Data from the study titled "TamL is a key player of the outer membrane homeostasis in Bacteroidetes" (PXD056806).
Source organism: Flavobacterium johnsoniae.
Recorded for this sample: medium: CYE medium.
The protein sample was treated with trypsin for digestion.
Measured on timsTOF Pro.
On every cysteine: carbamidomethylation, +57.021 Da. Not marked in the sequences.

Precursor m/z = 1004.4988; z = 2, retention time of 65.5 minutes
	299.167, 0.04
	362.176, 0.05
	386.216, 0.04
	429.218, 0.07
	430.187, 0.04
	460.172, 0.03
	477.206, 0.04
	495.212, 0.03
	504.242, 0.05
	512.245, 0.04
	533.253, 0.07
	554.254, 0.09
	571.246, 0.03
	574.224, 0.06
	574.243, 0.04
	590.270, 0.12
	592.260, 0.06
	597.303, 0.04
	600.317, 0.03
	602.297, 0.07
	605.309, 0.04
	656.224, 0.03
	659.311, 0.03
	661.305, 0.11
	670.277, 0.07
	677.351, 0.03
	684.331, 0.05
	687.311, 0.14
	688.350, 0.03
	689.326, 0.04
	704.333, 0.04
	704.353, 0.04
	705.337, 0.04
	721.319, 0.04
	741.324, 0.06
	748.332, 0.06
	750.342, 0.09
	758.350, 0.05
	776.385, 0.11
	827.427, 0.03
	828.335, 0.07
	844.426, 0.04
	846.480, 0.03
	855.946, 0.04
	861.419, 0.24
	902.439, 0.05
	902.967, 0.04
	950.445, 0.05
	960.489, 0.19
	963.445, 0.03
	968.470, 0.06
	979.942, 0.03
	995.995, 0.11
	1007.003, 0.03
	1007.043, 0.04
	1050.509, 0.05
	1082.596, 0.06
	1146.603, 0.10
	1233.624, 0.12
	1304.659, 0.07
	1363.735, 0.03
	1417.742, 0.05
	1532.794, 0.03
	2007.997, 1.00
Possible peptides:
#1 GFANSNLASSVVLSAGM[Oxidation]NPR, 99%
Mods: oxidation on M17
Formula: C84H138N26O29S
Theoretical neutral mass: 2006.9844 Da
Precursor error: -0.7 ppm
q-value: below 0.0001
Protein: Uncharacterized protein (SAMN05444388_11124, A0A1M5T826)
Neutral mass: 2006.983 Da
Order not fixed by the main ion series: G1-F2, A3-S5, S10-V11, N18-R20
Peak annotations: p 2008.00, y8 861.42, y9 960.49, b7-NH3 687.31, y5 590.27, y12 1233.62, y6 661.31, p-NH3(2+) 996.00, y11 1146.60, y4 533.25, y13 1304.66, b6-NH3 574.22, y11-CH4SO 1082.60, y7 748.33, y14 1417.74, y18(2+) 902.44, b8-NH3 758.35, b5 477.21, y3 386.22, b7 704.33